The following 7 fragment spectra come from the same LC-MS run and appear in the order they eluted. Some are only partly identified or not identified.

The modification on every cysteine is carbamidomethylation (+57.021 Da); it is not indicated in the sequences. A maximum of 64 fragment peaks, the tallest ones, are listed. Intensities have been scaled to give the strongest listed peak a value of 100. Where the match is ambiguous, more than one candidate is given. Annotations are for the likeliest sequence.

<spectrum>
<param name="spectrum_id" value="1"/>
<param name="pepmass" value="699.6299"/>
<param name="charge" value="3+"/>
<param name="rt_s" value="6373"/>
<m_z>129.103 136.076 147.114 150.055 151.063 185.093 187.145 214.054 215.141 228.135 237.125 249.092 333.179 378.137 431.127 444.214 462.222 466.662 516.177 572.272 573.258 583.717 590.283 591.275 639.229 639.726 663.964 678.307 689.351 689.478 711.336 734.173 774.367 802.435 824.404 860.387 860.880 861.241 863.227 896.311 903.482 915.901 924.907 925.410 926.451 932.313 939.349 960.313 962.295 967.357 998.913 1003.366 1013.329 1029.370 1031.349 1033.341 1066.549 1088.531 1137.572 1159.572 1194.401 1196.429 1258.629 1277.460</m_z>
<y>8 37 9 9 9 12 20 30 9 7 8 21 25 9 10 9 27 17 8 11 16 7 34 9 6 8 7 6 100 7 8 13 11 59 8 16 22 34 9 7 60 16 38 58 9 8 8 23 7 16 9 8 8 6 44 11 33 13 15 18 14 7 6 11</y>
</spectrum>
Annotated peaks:
y6: 689.351
y8: 903.482
y7: 802.435
y16++ M+1: 925.410
b9: 1031.349
y16++: 924.907
Imm-Y: 136.076
y5: 590.283
b7: 861.241
y9: 1066.549
y4: 462.222
y3: 333.179
b8: 960.313
b2: 249.092
int(TI-CO): 187.145
y5-NH3: 573.258
b9-CH4SO: 967.357
y16-H2O++: 915.901
y15++: 860.387
b2-CH4SO: 185.093
y13++: 774.367
y5-H2O: 572.272
b11-H2O: 1277.460
y1: 147.114
b3: 378.137
int(TI): 215.141
y4-H2O: 444.214
b9-H2O: 1013.329
y1-H2O: 129.103
a8: 932.313
b8-CH4SO: 896.311
int(VQ): 228.135
Likeliest peptide: TM(+15.99)EGDCEVAYTIVQEGEK plus a sodium ion in place of a proton (+21.982 Da), site not determined
Confidence in the match: 90%
Not ruled out: none found

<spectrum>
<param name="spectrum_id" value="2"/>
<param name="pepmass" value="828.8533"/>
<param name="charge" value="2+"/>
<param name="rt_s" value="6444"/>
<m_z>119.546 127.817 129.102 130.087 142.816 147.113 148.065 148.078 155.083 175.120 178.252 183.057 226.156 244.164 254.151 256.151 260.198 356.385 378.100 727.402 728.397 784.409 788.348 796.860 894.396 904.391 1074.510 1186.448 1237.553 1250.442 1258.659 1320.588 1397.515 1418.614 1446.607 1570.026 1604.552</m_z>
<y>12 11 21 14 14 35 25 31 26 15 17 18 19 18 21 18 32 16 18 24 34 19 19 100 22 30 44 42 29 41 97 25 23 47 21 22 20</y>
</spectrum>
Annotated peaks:
precursor-CH4SO++: 796.860
y9: 1074.510
b11-CH4SO: 1186.448
b11: 1250.442
y1: 147.113
y2: 260.198
y7: 904.391
y10: 1237.553
y11-CH4SO: 1320.588
b12: 1397.515
b13-CH4SO: 1446.607
y1-H2O: 129.102
y1-NH3: 130.087
Likeliest peptide: ASNM(+15.99)YGIGCEEFLK, carrying a sodium ion in place of a proton (+21.982 Da) at an undetermined site
Confidence in the match: 40%
Not ruled out: none found

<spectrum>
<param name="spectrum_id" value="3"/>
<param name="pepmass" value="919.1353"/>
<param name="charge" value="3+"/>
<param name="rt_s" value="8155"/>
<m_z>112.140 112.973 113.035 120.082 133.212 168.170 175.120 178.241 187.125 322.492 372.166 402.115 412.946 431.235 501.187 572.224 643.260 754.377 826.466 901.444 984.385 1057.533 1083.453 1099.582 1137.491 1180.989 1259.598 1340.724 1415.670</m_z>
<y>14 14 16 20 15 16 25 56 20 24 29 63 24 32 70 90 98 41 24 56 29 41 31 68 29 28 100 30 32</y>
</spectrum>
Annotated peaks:
y11: 1259.598
b10: 1099.582
y7: 901.444
y9: 1057.533
y6: 754.377
y13: 1415.670
b12: 1340.724
y1: 175.120
Imm-F: 120.082
Likeliest peptide: RIENSLLSGELQGVSN(+0.98)GVFYETSVR
Confidence in the match: 90%
Not ruled out: none found

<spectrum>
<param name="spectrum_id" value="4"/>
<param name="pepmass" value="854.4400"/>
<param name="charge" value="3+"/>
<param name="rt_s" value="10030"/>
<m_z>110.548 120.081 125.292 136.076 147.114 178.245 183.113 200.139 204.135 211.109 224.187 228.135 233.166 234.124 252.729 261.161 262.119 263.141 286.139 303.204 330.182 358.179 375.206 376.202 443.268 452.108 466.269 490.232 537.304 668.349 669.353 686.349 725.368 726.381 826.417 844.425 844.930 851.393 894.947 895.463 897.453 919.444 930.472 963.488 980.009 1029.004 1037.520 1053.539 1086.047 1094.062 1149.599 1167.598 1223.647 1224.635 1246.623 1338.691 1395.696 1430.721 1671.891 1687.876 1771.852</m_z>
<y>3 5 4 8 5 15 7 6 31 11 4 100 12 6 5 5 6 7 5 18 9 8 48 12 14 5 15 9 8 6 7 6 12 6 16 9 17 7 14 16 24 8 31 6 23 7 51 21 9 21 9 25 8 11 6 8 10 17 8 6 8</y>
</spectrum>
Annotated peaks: -
Likeliest peptide: no peptide assigned

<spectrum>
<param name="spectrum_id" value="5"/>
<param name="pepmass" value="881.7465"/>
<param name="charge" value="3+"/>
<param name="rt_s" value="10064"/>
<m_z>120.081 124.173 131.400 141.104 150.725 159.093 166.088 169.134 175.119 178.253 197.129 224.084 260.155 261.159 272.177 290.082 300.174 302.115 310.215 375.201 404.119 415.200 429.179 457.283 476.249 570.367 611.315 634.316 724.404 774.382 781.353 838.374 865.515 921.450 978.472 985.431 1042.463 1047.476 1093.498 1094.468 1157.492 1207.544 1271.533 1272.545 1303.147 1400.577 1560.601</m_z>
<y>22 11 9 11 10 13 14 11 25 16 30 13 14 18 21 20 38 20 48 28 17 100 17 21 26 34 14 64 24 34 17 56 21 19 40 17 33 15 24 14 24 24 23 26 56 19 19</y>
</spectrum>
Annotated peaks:
b3: 415.200
y6: 634.316
y8: 838.374
int(LPV): 310.215
y10-CH4SO: 978.472
b2: 300.174
y10: 1042.463
int(PV): 197.129
y3: 375.201
y12 M+1: 1272.545
y4: 476.249
y1: 175.119
y11-CH4SO: 1093.498
b6: 724.404
y12-CH4SO: 1207.544
y11: 1157.492
y12: 1271.533
Imm-F: 120.081
a2: 272.177
int(PVLF): 457.283
int(CE): 290.082
int(WD): 302.115
y9-CH4SO: 921.450
y13: 1400.577
y14: 1560.601
int(LF): 261.159
y7: 781.353
Imm-W: 159.093
int(PV-CO): 169.134
Likeliest peptide: LWDLPVLFVCENN(+0.98)GFGM(+15.99)GTTAER
Confidence in the match: 98%
Not ruled out: none found

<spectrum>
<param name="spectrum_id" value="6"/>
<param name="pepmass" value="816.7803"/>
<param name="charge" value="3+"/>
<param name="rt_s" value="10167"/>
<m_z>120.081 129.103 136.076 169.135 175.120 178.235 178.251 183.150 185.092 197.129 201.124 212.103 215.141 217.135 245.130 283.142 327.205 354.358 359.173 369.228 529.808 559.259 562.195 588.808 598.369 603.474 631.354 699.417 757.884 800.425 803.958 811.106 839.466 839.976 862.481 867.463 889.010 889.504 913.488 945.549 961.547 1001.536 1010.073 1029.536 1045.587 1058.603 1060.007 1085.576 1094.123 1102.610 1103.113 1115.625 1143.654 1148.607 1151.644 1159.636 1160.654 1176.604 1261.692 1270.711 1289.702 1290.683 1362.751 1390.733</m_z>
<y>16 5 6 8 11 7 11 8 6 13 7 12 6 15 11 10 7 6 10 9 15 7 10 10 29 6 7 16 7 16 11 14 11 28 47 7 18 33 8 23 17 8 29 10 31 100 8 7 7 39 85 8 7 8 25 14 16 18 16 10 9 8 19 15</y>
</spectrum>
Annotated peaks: -
Likeliest peptide: unassigned

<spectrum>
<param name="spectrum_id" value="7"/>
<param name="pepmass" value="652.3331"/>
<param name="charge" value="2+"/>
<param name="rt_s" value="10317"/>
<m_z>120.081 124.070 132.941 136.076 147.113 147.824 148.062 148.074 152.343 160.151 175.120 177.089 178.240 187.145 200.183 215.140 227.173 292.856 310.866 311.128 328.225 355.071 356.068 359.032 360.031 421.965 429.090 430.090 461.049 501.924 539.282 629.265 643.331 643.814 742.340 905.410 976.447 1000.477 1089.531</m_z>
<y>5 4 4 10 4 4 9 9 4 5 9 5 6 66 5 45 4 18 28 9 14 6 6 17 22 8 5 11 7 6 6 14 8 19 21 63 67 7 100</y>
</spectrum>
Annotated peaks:
y10: 1089.531
y9: 976.447
a2: 187.145
y8: 905.410
b2: 215.140
y7: 742.340
y6: 629.265
b3: 328.225
Imm-Y: 136.076
precursor-H2O++: 643.331
y2: 177.089
Likeliest peptide: TLLAYIMELGSA with a sodium ion in place of a proton (+21.982 Da); the site is not settled
Confidence in the match: 90%
Not ruled out: none found

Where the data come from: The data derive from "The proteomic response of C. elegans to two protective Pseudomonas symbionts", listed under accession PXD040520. The sample was sourced from Caenorhabditis elegans. The study asks how two protective Pseudomonas isolates from the natural C. elegans microbiota change the host proteome. Wild-type worms were raised on peptone-free medium plates with lawns of P. lurida MYb11, P. fluorescens MYb115 or the control E. coli OP50, and were harvested as young adults, with four biological replicates per diet. Conditions of this sample: material: whole body; genotype: wild type; treatment: Pseudomonas lurida MYb11; time: 12 h post L4 (young adult); medium: peptone-free medium plates. The digesting enzyme was trypsin. Tandem mass spectra were obtained on Orbitrap Fusion Lumos by means of HCD fragmentation.